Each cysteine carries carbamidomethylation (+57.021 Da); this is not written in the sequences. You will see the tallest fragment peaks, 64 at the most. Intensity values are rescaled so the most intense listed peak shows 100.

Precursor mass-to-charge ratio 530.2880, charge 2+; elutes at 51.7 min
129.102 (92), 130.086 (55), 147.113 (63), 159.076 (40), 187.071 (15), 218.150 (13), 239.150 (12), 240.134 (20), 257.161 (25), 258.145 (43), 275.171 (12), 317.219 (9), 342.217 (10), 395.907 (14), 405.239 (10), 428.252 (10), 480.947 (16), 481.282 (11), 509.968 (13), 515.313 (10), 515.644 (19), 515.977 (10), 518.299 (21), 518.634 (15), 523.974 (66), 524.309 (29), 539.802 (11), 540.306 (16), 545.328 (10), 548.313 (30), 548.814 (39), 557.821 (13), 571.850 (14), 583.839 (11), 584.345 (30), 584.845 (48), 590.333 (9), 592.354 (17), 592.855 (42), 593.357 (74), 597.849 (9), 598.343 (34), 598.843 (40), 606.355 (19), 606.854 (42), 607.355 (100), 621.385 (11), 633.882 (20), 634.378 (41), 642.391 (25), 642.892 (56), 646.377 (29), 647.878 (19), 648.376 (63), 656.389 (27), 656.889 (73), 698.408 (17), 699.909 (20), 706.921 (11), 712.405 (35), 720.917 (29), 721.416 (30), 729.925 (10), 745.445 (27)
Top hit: DAQVTDLVAK (confidence 99%)
Chemical formula: C45H78N12O17 | Monoisotopic mass: 1058.5608 Da | Error: +0.6 ppm | Bond coverage: 7 of 9 | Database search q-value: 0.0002 | Measured neutral mass: 1058.561 Da | Order taken from the database: D1-A2, D6-L7
Peak annotations:
- y1-H2O, 129.102
- y1, 147.113
- y1-NH3, 130.086
- a2, 159.076
- y6, 646.377
- y7, 745.445
- b2, 187.071
- y2, 218.150
- y8-H2O(2+), 428.252
- y5, 545.328
- y3, 317.219

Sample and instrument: Peptides were generated by digestion with trypsin. Precursors were fragmented using HCD; instrument: Orbitrap Exploris 480.